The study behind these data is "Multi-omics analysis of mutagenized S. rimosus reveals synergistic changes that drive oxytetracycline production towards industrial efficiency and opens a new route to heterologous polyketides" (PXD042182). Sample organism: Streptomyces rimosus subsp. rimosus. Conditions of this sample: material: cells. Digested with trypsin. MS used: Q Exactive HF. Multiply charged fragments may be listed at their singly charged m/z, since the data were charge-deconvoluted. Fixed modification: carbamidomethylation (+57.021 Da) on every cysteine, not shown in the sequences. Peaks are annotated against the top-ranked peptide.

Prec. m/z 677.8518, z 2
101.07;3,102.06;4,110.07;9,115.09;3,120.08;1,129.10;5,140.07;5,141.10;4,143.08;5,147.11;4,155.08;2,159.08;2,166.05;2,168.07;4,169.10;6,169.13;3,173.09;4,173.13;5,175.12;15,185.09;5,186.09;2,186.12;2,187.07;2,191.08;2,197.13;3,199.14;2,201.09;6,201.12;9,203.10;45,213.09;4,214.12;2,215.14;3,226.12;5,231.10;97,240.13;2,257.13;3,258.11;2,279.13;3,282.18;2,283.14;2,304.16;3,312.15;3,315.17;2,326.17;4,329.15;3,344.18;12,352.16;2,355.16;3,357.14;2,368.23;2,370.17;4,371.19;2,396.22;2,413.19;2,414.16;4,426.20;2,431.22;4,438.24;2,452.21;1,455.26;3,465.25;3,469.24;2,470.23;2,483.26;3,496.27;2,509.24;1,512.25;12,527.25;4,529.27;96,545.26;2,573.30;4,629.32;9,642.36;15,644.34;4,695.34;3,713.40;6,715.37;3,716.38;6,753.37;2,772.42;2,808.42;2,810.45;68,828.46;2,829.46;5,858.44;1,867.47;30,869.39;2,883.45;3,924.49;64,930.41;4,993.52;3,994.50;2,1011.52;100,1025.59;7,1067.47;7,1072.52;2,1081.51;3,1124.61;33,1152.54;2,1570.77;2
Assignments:
101.07 → imm Q
102.06 → imm E
141.10 → internal PA-CO
155.08 → internal GP
169.10 → internal PA
173.13 → internal LS-CO
175.12 → y1
201.12 → internal LS
203.10 → a2
213.09 → b2-H2O
226.12 → internal PQ
231.10 → b2
258.11 → internal QE
282.18 → internal PAL
283.14 → internal GGPA
304.16 → y2
315.17 → internal LSGG
326.17 → b3-H2O
344.18 → b3
355.16 → internal PQE
431.22 → b4
470.23 → b5-H2O
512.25 → y4-NH3
527.25 → b6-H2O
529.27 → y4
545.26 → b6
642.36 → y5
695.34 → b8-H2O
713.40 → y6
808.42 → b9-H2O
810.45 → y7
867.47 → y8
924.49 → y9
993.52 → y10-H2O
994.50 → y10-NH3
1011.52 → y10
1124.61 → y11
Ranked matches:
1. TELSGGPALPQER	99%
Chemical formula: C57H95N17O21 | Theoretical neutral mass: 1353.6888 Da | Precursor mass error: +0.2 ppm | Matched intensity: 77% | Measured neutral mass: 1353.689 Da